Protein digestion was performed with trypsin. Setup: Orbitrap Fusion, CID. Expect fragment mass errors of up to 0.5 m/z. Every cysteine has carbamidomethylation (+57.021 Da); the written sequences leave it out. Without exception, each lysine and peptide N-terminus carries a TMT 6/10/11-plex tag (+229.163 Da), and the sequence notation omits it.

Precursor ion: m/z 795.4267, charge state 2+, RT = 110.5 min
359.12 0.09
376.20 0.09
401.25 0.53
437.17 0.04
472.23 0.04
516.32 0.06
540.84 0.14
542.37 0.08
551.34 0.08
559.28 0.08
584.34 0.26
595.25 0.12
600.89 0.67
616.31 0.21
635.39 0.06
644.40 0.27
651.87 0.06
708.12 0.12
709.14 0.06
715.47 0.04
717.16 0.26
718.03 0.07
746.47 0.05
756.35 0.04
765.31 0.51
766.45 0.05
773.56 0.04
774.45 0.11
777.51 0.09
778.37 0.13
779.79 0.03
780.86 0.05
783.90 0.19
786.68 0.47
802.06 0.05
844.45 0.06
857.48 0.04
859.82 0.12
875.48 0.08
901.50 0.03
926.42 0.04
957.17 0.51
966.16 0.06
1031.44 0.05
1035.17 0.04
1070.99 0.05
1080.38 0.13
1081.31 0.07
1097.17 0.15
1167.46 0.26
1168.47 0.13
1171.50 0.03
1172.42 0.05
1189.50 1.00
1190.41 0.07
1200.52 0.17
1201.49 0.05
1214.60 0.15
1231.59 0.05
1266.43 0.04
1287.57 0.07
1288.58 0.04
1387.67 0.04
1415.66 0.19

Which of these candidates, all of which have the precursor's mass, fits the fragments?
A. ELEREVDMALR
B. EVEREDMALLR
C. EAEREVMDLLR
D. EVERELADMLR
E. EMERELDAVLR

C - EAEREVMDLLR.

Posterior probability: 99%
Assigned peaks: 359.12 = b1, 401.25 = y3, 516.32 = y4, 559.28 = b3, 595.25 = b8++, 616.31 = y10++, 715.47 = b4, 746.47 = y6, 786.68 = precursor-H2O++, 844.45 = b5, 857.48 = y7-H2O, 875.48 = y7, 926.42 = b6-NH3, 1031.44 = y8, 1171.50 = b8-H2O, 1172.42 = b8-NH3, 1189.50 = b8, 1190.41 = b8 isotope, 1214.60 = y10-NH3, 1231.59 = y10, 1387.67 = a10, 1415.66 = b10